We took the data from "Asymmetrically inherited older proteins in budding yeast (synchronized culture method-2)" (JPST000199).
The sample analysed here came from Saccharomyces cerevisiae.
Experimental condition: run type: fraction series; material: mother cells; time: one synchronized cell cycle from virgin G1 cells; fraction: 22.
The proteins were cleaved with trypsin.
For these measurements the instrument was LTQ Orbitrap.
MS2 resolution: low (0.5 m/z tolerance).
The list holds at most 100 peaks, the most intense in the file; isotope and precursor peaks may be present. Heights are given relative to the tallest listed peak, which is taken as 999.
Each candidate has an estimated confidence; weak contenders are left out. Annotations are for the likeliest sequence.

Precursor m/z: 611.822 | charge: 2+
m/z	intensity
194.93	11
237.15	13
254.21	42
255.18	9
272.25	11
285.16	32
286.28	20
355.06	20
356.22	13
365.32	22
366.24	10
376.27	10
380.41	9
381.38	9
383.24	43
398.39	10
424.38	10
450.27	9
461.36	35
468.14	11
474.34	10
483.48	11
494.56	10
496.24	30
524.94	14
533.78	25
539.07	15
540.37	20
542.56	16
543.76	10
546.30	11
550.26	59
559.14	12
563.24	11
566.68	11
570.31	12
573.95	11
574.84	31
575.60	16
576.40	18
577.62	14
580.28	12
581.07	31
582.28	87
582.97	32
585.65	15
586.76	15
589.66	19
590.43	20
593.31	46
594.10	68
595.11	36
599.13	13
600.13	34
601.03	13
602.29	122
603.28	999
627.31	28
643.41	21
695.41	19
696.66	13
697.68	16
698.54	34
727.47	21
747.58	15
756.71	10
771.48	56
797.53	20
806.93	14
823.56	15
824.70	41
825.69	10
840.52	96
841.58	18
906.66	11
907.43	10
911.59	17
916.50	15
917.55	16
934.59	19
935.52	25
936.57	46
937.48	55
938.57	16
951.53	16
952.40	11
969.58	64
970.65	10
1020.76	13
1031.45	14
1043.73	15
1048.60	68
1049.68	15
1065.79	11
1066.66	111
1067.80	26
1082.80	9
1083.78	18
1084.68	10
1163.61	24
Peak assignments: {"254.21": "b2+", "365.32": "b3-H2O+", "383.24": "b3+", "496.24": "b4+", "533.78": "y8++", "603.28": "p-H2O++", "643.41": "b5+", "727.47": "y5+", "771.48": "b6+", "840.52": "y6+", "841.58": "y6+ isotope", "969.58": "y7+", "970.65": "y7+ isotope", "1066.66": "y8+", "1067.80": "y8+ isotope"}
Matches:
1) RPEIFQYNR	0.99
Bonds covered: 6 of 8 | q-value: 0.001 | Order not shown by the fragments: Y7-R9